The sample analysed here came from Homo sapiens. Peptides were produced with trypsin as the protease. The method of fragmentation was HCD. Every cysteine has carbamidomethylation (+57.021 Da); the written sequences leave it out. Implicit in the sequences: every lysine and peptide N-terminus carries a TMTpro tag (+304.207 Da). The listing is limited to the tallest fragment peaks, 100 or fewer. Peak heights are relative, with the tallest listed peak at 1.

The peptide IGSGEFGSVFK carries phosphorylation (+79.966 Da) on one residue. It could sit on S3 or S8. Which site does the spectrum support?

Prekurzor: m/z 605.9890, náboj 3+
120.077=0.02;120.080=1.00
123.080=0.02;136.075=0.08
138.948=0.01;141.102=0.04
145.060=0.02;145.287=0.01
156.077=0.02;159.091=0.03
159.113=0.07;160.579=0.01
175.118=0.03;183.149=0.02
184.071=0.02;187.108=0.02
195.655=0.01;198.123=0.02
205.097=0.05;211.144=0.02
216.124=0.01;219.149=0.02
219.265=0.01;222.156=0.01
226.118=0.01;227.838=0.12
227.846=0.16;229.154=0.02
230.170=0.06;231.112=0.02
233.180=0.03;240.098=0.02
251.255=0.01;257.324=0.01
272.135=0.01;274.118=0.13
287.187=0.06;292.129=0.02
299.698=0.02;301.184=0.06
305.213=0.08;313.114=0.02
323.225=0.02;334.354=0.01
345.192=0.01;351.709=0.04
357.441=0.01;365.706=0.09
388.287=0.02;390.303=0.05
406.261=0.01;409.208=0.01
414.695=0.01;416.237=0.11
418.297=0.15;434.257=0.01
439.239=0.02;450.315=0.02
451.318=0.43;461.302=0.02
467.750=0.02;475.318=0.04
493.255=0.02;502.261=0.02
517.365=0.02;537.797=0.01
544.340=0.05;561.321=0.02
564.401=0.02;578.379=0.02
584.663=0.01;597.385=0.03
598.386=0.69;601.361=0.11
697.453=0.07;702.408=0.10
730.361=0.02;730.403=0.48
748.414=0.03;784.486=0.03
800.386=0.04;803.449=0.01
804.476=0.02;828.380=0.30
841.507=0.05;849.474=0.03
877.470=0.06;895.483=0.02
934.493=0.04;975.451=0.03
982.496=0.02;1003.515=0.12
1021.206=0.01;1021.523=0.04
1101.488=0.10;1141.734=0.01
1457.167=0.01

The site is S3, that is, IGS(ph)GEFGSVFK. Modification at S3 explains y4 at 784.486, b5 at 828.380 and y5 at 841.507; modification at S8 does not.

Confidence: high, 99%
Peak annotations: 120.080: imm. F | 598.386: y2 | 730.403: b5-98 | 451.318: y1 | 828.380: b5 | 418.297: b1 | 274.118: internal-FGS-18 | 601.361: b4-98 | 1101.488: b8-18 | 305.213: whole tag | 697.453: y3 | 159.113: internal-SV-28 | 877.470: b6-98 | 205.097: internal-FG | 544.340: b3-98 | 390.303: a1 | 841.507: y5 | 934.493: b7-98 | 800.386: a5 | 475.318: b2 | 1021.523: b8-98 | 784.486: y4 | 975.451: b6 | 187.108: internal-SV | 145.060: internal-GS | 299.698: y2^2 | 292.129: internal-FGS